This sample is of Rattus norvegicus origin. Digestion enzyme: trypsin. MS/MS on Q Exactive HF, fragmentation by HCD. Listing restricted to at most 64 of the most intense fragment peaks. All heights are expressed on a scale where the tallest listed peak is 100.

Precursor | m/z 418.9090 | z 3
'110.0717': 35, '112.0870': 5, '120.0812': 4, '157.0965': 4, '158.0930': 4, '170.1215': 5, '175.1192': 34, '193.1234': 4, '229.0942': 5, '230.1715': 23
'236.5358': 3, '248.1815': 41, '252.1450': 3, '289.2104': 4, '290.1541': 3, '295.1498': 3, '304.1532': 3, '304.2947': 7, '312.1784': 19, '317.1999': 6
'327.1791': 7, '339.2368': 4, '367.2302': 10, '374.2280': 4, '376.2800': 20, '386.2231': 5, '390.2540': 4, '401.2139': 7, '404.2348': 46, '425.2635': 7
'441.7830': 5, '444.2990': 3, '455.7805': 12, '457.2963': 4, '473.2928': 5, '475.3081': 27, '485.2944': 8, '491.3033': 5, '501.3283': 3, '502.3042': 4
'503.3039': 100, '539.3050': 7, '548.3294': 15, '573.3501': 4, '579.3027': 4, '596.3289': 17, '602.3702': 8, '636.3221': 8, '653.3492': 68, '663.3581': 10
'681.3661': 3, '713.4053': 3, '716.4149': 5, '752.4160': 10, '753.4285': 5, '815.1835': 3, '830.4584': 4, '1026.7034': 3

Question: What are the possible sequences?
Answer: [TMT6plex]-SSVVGGNLHR (high, 99%)

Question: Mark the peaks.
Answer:
110.0717	H immonium
112.0870	R-17 immonium
157.0965	internal VG
158.0930	y1-17
175.1192	y1
229.0942	internal GGN
230.1715	cleaved tag
289.2104	a1
290.1541	y5-17(2+)
295.1498	y2-17
312.1784	y2
317.1999	b1
327.1791	y6(2+)
386.2231	b2-18
404.2348	b2
425.2635	y3
475.3081	a3
485.2944	b3-18
503.3039	b3
539.3050	y4
579.3027	y5-17
596.3289	y5
602.3702	b4
636.3221	y6-17
653.3492	y6
716.4149	b6
752.4160	y7
830.4584	b7

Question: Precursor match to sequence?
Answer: m/z calculated: 418.9087. Resulting error: +0.7 ppm.